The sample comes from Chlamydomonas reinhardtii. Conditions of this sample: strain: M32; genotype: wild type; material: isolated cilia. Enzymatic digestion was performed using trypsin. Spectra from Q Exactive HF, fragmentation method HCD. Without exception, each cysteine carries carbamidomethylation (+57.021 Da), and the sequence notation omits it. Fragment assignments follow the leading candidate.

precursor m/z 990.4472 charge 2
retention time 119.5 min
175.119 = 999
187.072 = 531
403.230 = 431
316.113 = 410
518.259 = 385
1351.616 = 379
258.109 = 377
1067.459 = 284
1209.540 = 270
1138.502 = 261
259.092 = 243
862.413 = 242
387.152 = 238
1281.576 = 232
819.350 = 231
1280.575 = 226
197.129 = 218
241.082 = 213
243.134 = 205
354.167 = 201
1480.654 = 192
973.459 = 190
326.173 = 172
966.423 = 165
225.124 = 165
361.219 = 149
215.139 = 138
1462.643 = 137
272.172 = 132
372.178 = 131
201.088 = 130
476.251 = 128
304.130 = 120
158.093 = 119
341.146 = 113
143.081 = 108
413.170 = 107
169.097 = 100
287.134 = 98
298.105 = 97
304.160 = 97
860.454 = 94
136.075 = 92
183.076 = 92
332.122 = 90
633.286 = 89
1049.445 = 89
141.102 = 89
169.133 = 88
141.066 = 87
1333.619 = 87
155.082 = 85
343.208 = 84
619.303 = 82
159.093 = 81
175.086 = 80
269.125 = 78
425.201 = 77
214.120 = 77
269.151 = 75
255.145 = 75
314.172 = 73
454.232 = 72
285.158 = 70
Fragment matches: int. AA 143.08 | y1-NH3 158.09 | y1 175.12 | int. EA-H2O 183.08 | int. GE 187.07 | int. EA 201.09 | int. AAA 214.12 | int. EL-CO 215.14 | int. EL-H2O 225.12 | int. EE-H2O 241.08 | int. EL 243.13 | b3 258.11 | int. EE 259.09 | int. AAAA 285.16 | y2-NH3 287.13 | int. GEE-H2O 298.11 | y2 304.16 | int. LEA 314.17 | int. GEE 316.11 | int. EEL-H2O 354.17 | int. EEL 372.18 | b4 387.15 | y3 403.23 | y4 518.26 | y5 633.29 | y7 819.35 | y8 966.42 | y9-H2O 1049.45 | y9 1067.46 | y10 1138.50 | y11 1209.54 | y12 1280.58 | y12 isotope 1281.58 | y13-H2O 1333.62 | y13 1351.62 | b15 1462.64 | y14 1480.65
Putative peptide: AGEELEAAAATFGEDDVER (firm, 99%)
Modifications: none | Molecular formula: C82H126N22O35 | Calculated mass: 1978.8756 Da | Precursor mass error: +2.1 ppm | Backbone bonds with an ion: 15 of 18 | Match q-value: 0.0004 | Organism: Chlamydomonas reinhardtii | Measured neutral mass: 1978.880 Da | Residues the ladder does not order: A1-E3, G13-E14